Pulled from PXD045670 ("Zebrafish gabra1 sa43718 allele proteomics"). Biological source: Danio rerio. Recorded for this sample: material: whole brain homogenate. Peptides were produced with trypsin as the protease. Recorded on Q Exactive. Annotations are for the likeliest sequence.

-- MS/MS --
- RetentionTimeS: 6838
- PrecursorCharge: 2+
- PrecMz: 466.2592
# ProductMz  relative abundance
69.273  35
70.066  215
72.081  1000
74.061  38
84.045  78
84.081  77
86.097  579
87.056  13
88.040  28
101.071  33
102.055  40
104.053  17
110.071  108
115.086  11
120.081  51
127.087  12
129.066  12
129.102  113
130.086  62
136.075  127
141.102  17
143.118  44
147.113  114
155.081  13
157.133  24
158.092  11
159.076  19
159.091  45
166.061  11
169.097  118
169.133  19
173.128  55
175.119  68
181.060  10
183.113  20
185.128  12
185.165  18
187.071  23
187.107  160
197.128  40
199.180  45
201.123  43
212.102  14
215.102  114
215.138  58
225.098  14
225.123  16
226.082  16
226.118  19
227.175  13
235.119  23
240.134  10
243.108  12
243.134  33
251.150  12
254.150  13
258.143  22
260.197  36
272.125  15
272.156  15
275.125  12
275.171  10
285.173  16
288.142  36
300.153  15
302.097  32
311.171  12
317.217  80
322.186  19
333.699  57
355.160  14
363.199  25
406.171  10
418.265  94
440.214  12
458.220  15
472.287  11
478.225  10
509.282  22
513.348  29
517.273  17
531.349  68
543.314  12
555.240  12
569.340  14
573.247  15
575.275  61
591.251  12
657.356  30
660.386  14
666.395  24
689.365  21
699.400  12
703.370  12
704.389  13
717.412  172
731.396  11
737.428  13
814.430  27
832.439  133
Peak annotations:
  147.11 y1 +K
  260.20 y2 +L
  317.22 y3 +G
  418.27 y4 +T
  531.35 y5 +L
  660.39 y6 +E
  717.41 y7 +G
  832.44 y8 +D
  215.10 b2 +VD
  272.13 b3 +G
  129.10 y1-18
  130.09 y1-17
  201.12 y4-17^2
  322.19 y6-17^2
  699.40 y7-18
  814.43 y8-18
  187.11 a2
  159.08 internal TG
  187.07 internal GE
  197.13 internal LT-18
  215.14 internal LT
  225.12 internal EL-18
  243.13 internal EL
  300.15 internal GEL
  302.10 internal DGE
  72.08 imm V
  74.06 imm T
  84.05 imm E-18
  84.08 imm K-17
  86.10 imm L/I
  88.04 imm D
  102.06 imm E
Best match: VDGELTGLK, high
Calculated mass: 930.5022 Da; Share of listed intensity explained: 64%; Bonds covered: 8 of 8; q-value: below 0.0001; Protein: BAG family molecular chaperone regulator 1 (bag1, A5PLC6); Residues: 111-119; Neutral mass: 930.504 Da; Residues the ladder does not order: none